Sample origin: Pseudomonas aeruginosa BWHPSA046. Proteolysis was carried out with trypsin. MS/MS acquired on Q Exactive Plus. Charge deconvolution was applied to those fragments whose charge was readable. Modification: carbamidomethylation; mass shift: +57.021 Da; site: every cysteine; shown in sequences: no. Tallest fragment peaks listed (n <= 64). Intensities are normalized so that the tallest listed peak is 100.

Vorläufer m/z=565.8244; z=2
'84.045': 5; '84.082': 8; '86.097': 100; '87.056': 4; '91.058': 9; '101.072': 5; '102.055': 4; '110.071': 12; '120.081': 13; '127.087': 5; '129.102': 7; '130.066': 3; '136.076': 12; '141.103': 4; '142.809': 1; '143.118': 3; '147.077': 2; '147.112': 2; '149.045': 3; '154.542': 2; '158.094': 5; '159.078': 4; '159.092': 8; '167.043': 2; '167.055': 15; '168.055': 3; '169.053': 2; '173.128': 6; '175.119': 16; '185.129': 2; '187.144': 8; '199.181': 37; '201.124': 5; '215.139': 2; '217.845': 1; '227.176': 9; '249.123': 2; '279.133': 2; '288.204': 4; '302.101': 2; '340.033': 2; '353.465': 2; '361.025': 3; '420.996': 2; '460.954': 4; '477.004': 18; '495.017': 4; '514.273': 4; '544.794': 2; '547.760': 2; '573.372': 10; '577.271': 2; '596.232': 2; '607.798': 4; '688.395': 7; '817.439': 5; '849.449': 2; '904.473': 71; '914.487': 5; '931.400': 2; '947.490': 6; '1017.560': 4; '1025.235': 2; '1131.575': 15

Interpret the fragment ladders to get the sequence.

The precursor sits at m/z 565.8244 with charge 2+, so the neutral mass is 1129.634 Da.

In the y series, reading runs from the C-terminus and begins at water plus a proton (19.018):
y1 175.119: +156.101 = R
y2 288.204: +113.085 = L/I
y(n) 573.372: +285.168 = a gap, not read here
y(n) 688.395: +115.023 = D
y(n) 817.439: +129.044 = E
y(n) 904.473: +87.034 = S
y(n) 1017.560: +113.087 = L/I
The last y ion falls 113.08 short of MH+, which corresponds to L/I

Together the steps give LLSED{285.168}LR, with each open stretch written as its mass. L stands for leucine or isoleucine, which have the same mass.

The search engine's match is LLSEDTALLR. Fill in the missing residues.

Gap 285.168 -> TAL (285.169)
The whole peptide comes to 1129.634 Da, against 1129.634 measured.

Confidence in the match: almost certain, 99%
Fragment matches:
175.119	y(1)
288.204	y(2)
573.372	y(5)
688.395	y(6)
817.439	y(7)
904.473	y(8)
1017.560	y(9)
227.176	b(2)
158.094	y(1)-NH3
199.181	a(2)
173.128	internal LS-CO
185.129	internal AL
201.124	internal LS
84.045	immonium E-H2O
86.097	immonium L/I
102.055	immonium E